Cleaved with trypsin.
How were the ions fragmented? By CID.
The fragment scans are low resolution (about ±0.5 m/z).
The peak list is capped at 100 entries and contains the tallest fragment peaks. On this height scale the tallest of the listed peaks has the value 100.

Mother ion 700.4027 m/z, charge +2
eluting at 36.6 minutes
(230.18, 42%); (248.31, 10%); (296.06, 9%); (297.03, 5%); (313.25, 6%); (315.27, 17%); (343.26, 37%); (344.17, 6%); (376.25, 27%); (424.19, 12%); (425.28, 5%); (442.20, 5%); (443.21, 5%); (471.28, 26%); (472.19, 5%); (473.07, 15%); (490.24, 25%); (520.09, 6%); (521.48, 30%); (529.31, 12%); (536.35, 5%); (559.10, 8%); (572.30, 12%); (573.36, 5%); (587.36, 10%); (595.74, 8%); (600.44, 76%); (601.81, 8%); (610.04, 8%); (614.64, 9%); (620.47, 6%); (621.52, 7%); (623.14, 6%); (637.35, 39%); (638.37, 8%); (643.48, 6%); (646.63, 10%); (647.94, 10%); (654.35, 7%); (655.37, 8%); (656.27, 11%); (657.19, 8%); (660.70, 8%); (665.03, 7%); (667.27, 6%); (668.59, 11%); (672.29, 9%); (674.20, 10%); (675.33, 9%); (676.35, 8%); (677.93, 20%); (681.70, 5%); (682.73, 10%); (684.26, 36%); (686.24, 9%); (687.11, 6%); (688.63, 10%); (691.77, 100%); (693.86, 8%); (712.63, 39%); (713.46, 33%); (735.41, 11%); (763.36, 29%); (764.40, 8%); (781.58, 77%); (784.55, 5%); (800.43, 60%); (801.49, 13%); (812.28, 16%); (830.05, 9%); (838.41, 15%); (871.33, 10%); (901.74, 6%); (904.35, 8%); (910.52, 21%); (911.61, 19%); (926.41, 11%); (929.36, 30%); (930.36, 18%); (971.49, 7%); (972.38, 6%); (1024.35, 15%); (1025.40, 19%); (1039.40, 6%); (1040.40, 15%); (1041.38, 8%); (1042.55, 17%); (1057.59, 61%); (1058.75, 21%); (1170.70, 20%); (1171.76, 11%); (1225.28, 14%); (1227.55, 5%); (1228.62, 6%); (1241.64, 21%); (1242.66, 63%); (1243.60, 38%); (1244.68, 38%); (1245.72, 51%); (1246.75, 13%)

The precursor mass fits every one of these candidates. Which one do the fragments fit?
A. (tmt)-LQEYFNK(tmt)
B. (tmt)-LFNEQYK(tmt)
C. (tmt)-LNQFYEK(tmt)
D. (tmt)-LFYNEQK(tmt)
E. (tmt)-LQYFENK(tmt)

It is A, (tmt)-LQEYFNK(tmt). Matched fragment ions of the b and y series: 13 for A, 8 for B, 7 for C, 7 for D and 10 for E.

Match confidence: 0.99
Peaks accounted for: 691.77 [p-H2O^2+], 600.44 [b3], 1057.59 [y6], 800.43 [y4], 637.35 [y3], 343.26 [b1], 929.36 [y5], 763.36 [b4], 376.25 [y1], 471.28 [b2], 490.24 [y2], 1058.75 [y6 isotope], 910.52 [b5], 930.36 [y5 isotope], 315.27 [a1], 801.49 [y4 isotope], 572.30 [a3], 529.31 [y6^2+], 735.41 [a4], 764.40 [b4 isotope], 638.37 [y3 isotope]